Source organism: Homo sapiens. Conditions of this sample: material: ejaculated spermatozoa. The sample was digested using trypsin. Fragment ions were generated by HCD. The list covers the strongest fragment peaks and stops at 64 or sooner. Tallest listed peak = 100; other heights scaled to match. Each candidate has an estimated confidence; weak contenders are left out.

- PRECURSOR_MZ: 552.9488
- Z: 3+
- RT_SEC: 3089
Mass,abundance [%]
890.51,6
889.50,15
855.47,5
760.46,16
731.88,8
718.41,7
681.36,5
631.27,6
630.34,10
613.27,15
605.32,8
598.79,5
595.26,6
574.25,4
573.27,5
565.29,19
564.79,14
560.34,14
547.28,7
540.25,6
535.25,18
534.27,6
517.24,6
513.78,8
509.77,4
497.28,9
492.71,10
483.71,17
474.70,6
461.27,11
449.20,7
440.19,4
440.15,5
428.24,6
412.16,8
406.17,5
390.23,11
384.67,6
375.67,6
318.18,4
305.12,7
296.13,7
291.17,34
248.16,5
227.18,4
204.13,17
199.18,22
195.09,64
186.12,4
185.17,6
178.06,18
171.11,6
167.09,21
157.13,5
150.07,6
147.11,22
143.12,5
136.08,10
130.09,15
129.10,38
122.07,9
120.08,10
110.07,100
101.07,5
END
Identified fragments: {"147.11": "y_1", "204.13": "y_2", "291.17": "y_3", "390.23": "y_4", "461.27": "y_5", "560.34": "y_6", "760.46": "y_8", "889.50": "y_9", "513.78": "y_10++", "681.36": "y_13++", "731.88": "y_14++", "195.09": "b_2", "296.13": "b_3", "384.67": "b_7++", "449.20": "b_8++", "492.71": "b_9++", "598.79": "b_11++", "129.10": "y_1-H2O", "130.09": "y_1-NH3", "186.12": "y_2-H2O", "613.27": "b_6-H2O", "375.67": "b_7-H2O++", "440.19": "b_8-H2O++", "483.71": "b_9-H2O++", "540.25": "b_10-H2O++", "167.09": "a_2", "547.28": "prec-NH3+++", "143.12": "int. VA-CO", "171.11": "int. VA", "110.07": "Imm-H", "120.08": "Imm-F"}
Best hit: GHTSTFHESIVAVSGK (prob. 99%)
Mods: none; Formula: C72H113N21O24; Calculated mass: 1655.8267 Da; Precursor mass error: -1.3 ppm; Matched intensity: 66%; Bonds covered: 12 of 15; Protein: Dynein axonemal heavy chain 10 (DNAH10, Q8IVF4); Position in protein: 2612-2627; Measured neutral mass: 1655.825 Da; Stretches of unproven order: G1-H2, S4-F6